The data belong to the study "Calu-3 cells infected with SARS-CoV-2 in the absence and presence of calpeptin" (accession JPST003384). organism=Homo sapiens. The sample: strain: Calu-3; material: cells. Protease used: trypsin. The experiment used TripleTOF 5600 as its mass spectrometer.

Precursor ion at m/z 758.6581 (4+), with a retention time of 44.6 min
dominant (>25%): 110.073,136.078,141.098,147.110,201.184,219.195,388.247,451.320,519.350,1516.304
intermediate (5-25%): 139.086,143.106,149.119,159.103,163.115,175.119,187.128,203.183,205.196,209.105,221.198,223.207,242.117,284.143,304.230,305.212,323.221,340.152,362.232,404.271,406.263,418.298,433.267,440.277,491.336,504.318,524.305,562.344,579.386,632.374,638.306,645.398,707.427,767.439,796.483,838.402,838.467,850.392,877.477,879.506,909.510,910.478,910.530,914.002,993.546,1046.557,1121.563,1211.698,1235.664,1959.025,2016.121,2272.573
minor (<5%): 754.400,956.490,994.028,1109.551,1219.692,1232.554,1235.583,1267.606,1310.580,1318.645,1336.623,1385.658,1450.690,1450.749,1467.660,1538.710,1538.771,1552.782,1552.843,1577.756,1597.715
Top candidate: (itraq8)-TIPWLENRVPENTMHAMQQK(itraq8) - fairly high, 90%
Precursor error: +1.3 ppm
Bonds covered: 9 of 19
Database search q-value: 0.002
Measured neutral mass: 3030.603 Da
Annotated peaks:
- 451.320: y1
- 579.386: y2
- 707.427: y3
- 838.467: y4
- 909.510: y5
- 1046.557: y6
- 406.263: b1
- 519.350: b2
- 877.477: b12^2
- 562.344: y2-NH3
- 754.400: p-NH3^4
- 1516.304: p^2
- 110.073: immonium H
- 305.212: tag ion